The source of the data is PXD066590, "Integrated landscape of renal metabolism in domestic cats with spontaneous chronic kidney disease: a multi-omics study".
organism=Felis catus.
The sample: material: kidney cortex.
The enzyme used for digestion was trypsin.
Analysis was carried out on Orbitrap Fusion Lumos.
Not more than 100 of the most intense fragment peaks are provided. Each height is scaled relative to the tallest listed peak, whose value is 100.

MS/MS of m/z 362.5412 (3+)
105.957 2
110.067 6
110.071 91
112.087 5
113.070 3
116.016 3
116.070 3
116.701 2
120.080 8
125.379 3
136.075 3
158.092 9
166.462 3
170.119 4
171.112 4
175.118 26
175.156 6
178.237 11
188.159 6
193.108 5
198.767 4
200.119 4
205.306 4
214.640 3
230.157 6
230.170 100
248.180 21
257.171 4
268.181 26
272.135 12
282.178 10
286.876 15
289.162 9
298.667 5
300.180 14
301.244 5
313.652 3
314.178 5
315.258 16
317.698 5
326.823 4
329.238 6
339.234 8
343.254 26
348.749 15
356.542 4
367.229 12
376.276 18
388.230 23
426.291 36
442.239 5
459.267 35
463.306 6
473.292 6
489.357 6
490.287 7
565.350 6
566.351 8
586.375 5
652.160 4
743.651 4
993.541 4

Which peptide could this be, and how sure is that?
* (+229.16)-IM(+15.99)HAVNR (99%)

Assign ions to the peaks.
immonium H = 110.071, immonium R-NH3 = 112.087, y1-NH3 = 158.092, y1 = 175.118, whole tag = 230.170, y2-NH3 = 272.135, y2 = 289.162, y5^2 = 298.667, b3^2 = 314.178, a1 = 315.258, b1 = 343.254, y3 = 388.230, b2-CH4SO = 426.291, y4-NH3 = 442.239, y4 = 459.267, b2 = 490.287

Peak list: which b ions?
b1, b2 and b3.